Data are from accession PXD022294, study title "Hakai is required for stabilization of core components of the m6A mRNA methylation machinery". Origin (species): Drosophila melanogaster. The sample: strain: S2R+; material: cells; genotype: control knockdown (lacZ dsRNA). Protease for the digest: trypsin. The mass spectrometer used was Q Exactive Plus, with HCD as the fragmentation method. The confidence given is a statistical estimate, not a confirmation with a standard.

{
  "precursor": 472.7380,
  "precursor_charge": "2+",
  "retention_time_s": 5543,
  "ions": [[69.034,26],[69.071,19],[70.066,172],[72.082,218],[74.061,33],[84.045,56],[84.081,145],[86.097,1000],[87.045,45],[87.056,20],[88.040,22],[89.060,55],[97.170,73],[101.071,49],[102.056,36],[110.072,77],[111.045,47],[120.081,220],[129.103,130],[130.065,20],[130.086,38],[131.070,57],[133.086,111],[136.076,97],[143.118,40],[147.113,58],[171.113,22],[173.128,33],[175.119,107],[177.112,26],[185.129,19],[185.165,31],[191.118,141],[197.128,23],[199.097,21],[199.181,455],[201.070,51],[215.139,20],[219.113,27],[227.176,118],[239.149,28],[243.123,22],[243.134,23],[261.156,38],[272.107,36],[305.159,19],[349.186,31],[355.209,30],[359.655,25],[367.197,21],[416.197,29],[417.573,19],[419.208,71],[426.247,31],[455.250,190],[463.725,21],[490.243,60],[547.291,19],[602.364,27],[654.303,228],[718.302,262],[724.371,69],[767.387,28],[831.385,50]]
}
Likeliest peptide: LLC[Nethylmaleimide]APM[Oxidation]R (secure)
PTMs: N-ethylmaleimide on C3 and oxidation on M6; Theoretical neutral mass: 943.4619 Da; Explained intensity: 50%; Bond coverage: 5 of 6; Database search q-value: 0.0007; Precursor neutral mass: 943.461 Da
Peak assignments:
mz,ion
175.119,y1+ +R
419.208,y3+ +PM[Oxidation]
490.243,y4+ +A
718.302,y5+ +C[Nethylmaleimide]
359.655,y5++
831.385,y6+ +L
416.197,y6++
227.176,b2+ +LL
355.209,y3-CH4SO+
426.247,y4-CH4SO+
654.303,y5-CH4SO+
767.387,y6-CH4SO+
199.181,a2+
70.066,P immonium
86.097,L/I immonium